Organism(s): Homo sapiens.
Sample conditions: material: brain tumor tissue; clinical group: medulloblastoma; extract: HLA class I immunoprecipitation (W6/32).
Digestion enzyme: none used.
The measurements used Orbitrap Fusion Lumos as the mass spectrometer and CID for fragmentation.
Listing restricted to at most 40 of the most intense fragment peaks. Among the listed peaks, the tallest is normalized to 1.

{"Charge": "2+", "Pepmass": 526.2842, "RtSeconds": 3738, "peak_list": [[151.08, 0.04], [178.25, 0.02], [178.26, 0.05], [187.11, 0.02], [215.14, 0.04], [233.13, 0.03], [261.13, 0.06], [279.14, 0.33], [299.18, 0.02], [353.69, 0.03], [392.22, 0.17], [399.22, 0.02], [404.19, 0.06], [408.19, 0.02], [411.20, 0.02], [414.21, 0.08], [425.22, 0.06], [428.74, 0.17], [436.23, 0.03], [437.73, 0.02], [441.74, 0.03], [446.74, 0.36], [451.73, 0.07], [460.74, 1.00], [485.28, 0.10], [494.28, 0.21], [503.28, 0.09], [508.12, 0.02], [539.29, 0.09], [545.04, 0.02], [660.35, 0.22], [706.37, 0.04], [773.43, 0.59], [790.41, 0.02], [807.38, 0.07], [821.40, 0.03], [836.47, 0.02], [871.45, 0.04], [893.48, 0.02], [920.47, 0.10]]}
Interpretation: AARDVFLM(ox)L
ID confidence: confident
Theoretical neutral mass: 1050.5532 Da
Precursor mass error: +0.6 ppm
Explained intensity: 68%
Bond coverage: 6 of 8
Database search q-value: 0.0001
Protein match: Kinesin-like protein KIF2A (KIF2A, O00139)
Protein's organism: Homo sapiens
Stretches of unproven order: A1-R3
Annotation: {"215.14": "y2-64", "261.13": "y2-18", "279.14": "y2", "299.18": "b3", "392.22": "y3", "408.19": "internal-FLM(ox)", "414.21": "b4", "451.73": "b8-18^2", "460.74": "b8^2", "494.28": "precursor-64^2", "539.29": "y4", "660.35": "b6", "773.43": "b7", "920.47": "b8"}